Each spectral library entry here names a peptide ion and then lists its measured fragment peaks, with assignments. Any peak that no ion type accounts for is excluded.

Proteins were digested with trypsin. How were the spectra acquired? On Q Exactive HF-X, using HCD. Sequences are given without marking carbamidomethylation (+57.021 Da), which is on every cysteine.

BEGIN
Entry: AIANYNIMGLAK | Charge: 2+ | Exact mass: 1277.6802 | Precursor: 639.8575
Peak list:
    129.104 : 41 <y(1)-H2O>
    136.077 : 69 <immonium Y>
    147.115 : 56 <y(1)>
    157.136 : 676 <a(2)>
    185.131 : 403 <b(2)>
    200.142 : 999 <y(2)-H2O>
    218.153 : 59 <y(2)>
    242.153 : 120 <internal-GLA>
    256.168 : 63 <b(3)>
    299.175 : 101 <internal-IAN>
    314.212 : 40 <y(3)-NH3>
    388.261 : 112 <y(4)>
    519.303 : 151 <y(5)>
    632.389 : 69 <y(6)>
    746.434 : 152 <y(7)>
    909.496 : 128 <y(8)>
    1023.543 : 112 <y(9)>
    1077.560 : 47 <y(10)-NH3>
    1094.580 : 256 <y(10)>
END
Match probability: 0.99